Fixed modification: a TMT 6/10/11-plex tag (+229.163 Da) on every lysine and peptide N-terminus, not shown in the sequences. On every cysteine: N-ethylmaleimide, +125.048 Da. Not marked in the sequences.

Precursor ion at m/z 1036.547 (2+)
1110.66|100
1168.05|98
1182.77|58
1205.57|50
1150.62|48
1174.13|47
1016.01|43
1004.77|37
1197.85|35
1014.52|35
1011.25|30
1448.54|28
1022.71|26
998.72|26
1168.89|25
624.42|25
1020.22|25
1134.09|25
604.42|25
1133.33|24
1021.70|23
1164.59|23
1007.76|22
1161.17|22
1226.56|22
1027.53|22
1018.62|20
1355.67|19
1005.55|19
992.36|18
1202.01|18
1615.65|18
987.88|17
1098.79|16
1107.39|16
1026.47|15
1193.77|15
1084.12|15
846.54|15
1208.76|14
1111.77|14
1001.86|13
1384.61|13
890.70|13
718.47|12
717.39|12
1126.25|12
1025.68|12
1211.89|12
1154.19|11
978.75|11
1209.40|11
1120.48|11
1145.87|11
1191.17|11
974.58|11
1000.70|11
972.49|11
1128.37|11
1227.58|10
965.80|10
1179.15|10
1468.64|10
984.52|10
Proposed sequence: NIFIECTGTDFTK (confidence 0.90)
Elemental formula: C88[13C]8H148N18[15N]2O28S; Explained intensity: 16%; Backbone bonds with an ion: 6 of 12; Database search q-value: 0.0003; Protein match: Phenylalanine--tRNA ligase beta subunit (Farsb, Q9WUA2); Position in protein: 250-262; Taxon: Mus musculus; Precursor neutral mass: 2071.079 Da; Order not shown by the fragments: N1-I2, T7-D10, F11-K13
Fragment assignments: {"604.42": "b3+", "624.42": "y3+", "717.39": "b4+", "846.54": "b5+", "998.72": "y7+", "1027.53": "prec-H2O++", "1226.56": "y8+", "1227.58": "y8+ 13C", "1355.67": "y9+", "1448.54": "b10+", "1468.64": "y10+", "1615.65": "y11+"}

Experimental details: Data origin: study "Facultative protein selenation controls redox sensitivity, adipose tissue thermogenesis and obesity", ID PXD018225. In terms of species, the sample is from Mus musculus. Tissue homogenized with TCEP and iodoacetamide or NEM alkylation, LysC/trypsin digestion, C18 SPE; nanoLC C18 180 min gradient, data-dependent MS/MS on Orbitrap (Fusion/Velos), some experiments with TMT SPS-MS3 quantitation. The proteins underwent trypsin digestion. Acquired on LTQ Orbitrap Velos with CID. The fragment scans are low resolution (about ±0.5 m/z).